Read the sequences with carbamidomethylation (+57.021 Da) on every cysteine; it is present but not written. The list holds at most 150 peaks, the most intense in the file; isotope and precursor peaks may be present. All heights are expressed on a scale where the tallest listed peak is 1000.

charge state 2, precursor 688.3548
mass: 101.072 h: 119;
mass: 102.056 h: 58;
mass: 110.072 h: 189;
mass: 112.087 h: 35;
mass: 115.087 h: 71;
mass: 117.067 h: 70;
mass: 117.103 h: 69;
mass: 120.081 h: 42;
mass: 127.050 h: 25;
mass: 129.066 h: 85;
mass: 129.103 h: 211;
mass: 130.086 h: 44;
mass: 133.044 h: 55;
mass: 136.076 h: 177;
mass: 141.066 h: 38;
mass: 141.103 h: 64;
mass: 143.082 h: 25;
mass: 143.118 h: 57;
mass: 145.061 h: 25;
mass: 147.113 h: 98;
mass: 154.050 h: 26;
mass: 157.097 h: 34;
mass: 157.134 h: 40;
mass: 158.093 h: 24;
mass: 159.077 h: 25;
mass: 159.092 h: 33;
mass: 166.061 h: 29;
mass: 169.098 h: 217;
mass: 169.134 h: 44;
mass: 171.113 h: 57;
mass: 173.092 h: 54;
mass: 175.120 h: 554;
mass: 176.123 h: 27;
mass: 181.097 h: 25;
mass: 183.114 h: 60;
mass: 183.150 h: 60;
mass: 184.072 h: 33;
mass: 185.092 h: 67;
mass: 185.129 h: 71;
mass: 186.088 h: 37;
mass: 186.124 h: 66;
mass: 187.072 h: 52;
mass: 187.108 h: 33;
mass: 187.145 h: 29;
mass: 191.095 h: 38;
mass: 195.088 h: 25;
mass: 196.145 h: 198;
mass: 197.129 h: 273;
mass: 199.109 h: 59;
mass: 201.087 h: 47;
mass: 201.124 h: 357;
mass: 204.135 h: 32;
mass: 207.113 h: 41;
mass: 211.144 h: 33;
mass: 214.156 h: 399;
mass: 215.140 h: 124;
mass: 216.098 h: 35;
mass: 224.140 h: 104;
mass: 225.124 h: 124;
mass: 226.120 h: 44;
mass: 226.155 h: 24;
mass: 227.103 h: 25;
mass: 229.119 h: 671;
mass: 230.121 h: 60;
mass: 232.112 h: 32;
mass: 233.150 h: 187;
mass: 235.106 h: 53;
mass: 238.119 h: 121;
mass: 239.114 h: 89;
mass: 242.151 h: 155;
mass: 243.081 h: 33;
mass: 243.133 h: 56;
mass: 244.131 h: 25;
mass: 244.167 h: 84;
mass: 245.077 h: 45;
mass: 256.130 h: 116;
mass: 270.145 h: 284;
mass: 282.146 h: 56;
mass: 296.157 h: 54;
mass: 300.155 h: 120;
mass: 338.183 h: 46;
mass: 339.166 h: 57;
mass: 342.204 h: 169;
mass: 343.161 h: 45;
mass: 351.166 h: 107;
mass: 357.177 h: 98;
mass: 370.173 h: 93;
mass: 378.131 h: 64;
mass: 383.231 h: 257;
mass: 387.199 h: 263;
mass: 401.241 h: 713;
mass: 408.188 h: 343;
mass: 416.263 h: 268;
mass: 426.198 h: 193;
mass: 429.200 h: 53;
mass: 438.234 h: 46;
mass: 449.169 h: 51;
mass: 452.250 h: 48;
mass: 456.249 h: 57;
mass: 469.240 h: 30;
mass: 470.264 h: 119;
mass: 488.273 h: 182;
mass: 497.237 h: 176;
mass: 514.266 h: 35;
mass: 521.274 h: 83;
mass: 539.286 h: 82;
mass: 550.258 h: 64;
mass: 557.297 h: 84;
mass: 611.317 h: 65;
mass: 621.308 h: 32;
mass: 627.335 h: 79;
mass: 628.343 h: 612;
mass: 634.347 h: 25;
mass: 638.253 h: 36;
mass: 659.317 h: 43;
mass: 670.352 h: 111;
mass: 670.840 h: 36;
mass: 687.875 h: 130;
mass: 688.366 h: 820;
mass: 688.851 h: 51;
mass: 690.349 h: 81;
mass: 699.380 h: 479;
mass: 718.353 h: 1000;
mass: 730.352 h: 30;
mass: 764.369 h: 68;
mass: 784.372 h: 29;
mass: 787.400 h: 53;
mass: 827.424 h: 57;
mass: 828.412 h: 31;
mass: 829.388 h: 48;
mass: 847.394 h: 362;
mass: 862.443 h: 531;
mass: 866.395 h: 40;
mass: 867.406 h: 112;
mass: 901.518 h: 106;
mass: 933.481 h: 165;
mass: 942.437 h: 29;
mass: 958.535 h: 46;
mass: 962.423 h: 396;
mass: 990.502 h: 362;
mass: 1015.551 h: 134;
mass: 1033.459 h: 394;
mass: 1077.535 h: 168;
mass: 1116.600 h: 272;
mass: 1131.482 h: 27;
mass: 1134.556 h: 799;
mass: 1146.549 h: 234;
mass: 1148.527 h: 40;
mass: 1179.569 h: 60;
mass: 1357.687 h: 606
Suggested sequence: QLGSGAYAPDQLR (99%)
Molecular formula: C59H94N18O20
Theoretical neutral mass: 1374.6892 Da
Mass error: +4.3 ppm
Explained intensity: 29%
Precursor neutral mass: 1374.695 Da
Order not shown by the fragments: Q1-L2, P9-D10, Q11-L12
Marked peaks: a1 101.072 | immonium R-17 112.087 | immonium Y 136.076 | y1-17 158.093 | y1 175.120 | y1 isotope 176.123 | a2 214.156 | int(SGA) 216.098 | b2-18 224.140 | b2-17 225.124 | b2 242.151 | b3-17 282.146 | int(DQL) 357.177 | y3 416.263 | b5-17 426.198 | b6-17 497.237 | b6 514.266 | y5-17 611.317 | y5 628.343 | b7-18 659.317 | y6 699.380 | b8-18 730.352 | y7 862.443 | y8 933.481 | b10-18 942.437 | y9 990.502 | y10 1077.535 | y11 1134.556

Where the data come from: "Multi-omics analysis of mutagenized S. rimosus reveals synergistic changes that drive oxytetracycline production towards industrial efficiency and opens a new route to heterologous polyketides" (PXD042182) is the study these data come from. The sample was taken from Streptomyces rimosus subsp. rimosus. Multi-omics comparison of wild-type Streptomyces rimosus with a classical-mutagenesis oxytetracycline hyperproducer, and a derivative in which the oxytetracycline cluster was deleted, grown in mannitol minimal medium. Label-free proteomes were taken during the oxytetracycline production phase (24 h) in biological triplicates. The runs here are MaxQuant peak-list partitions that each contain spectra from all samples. Recorded for this sample: material: cells. For digestion, trypsin was used. Recorded on Q Exactive HF. Note that fragments of known charge are reported as if singly charged.